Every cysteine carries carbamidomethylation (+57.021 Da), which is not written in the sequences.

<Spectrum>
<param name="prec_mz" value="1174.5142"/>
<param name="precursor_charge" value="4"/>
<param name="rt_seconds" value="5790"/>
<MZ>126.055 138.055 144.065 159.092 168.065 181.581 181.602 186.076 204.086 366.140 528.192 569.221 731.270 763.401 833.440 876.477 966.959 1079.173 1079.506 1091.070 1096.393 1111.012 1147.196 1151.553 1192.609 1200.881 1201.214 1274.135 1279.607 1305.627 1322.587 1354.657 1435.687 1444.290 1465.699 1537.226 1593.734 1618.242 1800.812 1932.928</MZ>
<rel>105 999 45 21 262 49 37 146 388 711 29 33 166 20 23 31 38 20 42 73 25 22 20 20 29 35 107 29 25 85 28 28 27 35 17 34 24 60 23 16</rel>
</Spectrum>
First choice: none found
Observed mass: 4694.028 Da

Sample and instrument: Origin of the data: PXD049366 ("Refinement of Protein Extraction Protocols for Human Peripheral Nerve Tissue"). Species of origin: Homo sapiens. Sample details: material: sural nerve tissue, fresh frozen; extract: RIPA buffer then 8 M urea, Bullet Blender; dose: 4700 µg tissue. Proteins were proteolysed with trypsin. Fragmentation: HCD; instrument: Orbitrap Eclipse.